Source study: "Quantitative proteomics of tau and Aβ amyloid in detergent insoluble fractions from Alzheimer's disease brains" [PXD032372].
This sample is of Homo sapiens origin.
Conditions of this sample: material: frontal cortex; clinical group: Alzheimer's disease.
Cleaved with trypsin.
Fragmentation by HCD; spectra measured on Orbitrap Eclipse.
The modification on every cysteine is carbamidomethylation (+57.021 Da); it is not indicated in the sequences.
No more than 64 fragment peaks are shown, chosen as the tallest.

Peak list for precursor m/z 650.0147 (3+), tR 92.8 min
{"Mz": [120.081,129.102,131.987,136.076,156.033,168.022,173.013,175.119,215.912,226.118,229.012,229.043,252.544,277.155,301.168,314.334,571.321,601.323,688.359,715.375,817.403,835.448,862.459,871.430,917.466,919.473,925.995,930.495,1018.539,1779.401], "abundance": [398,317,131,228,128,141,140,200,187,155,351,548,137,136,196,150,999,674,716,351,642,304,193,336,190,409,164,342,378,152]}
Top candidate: KMIDQVFGVLESPELSR, good
Matched intensity: 48%; Cleavages seen: 8 of 16; Organism: Homo sapiens; Neutral mass: 1947.022 Da; Residues the ladder does not order: K1-V6, P13-S16
Matched peaks:
175.119	y1
601.323	y5
301.168	y5²⁺
688.359	y6
817.403	y7
930.495	y8
715.375	b6
862.459	b7
919.473	b8
1018.539	b9
120.081	Imm-F